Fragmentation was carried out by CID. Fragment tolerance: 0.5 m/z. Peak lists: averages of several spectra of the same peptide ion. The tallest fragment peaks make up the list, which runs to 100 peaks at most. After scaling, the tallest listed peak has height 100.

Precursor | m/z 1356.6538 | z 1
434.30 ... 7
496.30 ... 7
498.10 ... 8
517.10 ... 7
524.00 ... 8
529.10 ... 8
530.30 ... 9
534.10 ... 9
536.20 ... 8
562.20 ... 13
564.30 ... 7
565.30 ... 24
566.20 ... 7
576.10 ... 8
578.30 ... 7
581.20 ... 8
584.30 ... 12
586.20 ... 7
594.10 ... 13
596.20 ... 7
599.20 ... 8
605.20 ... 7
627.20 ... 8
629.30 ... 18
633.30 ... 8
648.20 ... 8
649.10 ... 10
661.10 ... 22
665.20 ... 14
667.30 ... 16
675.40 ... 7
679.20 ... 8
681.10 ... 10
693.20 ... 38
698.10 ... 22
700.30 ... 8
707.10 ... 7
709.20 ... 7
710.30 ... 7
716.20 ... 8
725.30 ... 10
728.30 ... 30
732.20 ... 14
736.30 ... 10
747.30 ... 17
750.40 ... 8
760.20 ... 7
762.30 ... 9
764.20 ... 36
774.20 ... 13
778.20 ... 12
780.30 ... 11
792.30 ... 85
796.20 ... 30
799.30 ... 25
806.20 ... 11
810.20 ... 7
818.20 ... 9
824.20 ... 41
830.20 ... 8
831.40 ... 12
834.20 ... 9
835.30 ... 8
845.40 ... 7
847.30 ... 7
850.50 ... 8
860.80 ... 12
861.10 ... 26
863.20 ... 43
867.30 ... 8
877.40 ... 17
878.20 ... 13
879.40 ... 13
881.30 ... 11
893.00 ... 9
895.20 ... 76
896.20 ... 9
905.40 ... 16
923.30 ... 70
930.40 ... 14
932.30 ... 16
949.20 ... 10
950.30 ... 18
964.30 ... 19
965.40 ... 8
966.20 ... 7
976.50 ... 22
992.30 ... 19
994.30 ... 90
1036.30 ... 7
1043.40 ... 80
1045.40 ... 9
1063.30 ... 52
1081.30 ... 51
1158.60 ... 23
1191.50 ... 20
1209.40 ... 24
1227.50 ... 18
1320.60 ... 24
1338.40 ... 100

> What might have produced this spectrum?
VVDLMAYMASKE
Confidence: 99%
Next best: none

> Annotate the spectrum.
ion	m/z
y5	565.30
y5 iso1	566.20
b6	629.30
y6	728.30
a7	764.20
b7-H2O	774.20
b7	792.30
y7	799.30
a8	895.20
b8-H2O	905.40
b8	923.30
y8	930.40
b9-H2O	976.50
b9	994.30
y9	1043.40
b10-H2O	1063.30
b10	1081.30
b11-H2O	1191.50
b11	1209.40
parent-H2O	1338.40

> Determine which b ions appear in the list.
b6, b7, b8, b9, b10 and b11.

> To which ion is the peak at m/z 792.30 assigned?
The annotation at m/z 792.30 is b7, which stands for the first 7 residues (VVDLMAY), charge 1+.

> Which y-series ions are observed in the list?
y5, y6, y7, y8 and y9.

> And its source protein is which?
Glyceraldehyde-3-phosphate dehydrogenase (Gapdh, P04797), residues 322 to 333.